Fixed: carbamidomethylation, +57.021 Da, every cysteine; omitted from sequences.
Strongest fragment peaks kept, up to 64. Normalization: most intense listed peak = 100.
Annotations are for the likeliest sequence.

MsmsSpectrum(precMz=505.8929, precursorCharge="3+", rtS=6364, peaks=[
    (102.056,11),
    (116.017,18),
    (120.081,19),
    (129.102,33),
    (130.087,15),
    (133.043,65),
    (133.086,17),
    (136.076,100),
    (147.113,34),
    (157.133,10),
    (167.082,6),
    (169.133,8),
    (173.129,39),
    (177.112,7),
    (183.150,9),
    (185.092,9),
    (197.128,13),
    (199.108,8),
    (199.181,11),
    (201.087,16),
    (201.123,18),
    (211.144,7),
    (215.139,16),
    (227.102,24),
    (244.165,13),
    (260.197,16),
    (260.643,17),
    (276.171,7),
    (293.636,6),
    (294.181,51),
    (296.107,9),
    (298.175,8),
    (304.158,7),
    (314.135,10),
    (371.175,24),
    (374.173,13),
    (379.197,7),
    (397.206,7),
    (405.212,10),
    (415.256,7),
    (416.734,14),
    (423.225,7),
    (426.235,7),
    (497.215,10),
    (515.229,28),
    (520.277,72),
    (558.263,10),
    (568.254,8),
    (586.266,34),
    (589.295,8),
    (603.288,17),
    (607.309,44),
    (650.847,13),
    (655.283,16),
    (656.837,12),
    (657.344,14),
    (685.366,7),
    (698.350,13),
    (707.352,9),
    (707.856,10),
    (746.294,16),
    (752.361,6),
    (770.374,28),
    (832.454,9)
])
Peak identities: {"y1 +K": 147.113, "y2 +F": 294.181, "y3 +E": 423.225, "y4 +P": 520.277, "y4²⁺": 260.643, "y5 +S": 607.309, "y5²⁺": 304.158, "y6 +Y": 770.374, "b3 +CPL": 371.175, "b5 +SG": 515.229, "b6 +A": 586.266, "b7 +C": 746.294, "y1-H2O": 129.102, "y1-NH3": 130.087, "y2-H2O": 276.171, "y3-H2O": 405.212, "y5-H2O": 589.295, "y6-H2O": 752.361, "b5-H2O": 497.215, "b6-H2O": 568.254, "a1": 133.043, "int SP-H2O": 167.082, "int LS-CO": 173.129, "int PL-CO": 183.150, "int SP": 185.092, "int PE-CO": 199.108, "int LS": 201.123, "int PL": 211.144, "int PE": 227.102, "int PLS": 298.175, "int SPE": 314.135, "int PEF": 374.173, "int PLSGA": 426.235, "E immonium": 102.056, "F immonium": 120.081, "Y immonium": 136.076}
Plausible peptides:
- CPLSGACYSPEFK: almost certain
Formula: C66H98N16O21S2; Calculated monoisotopic mass: 1514.6534 Da; Precursor error: +2.3 ppm; Share of listed intensity explained: 71%; Cleavages seen: 9 of 12; Protein match: Coatomer subunit alpha (COPA, P53621); Taxon: Homo sapiens; Precursor neutral mass: 1514.657 Da

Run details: organism=Homo sapiens. The enzyme used for digestion was trypsin. Fragmentation method: HCD.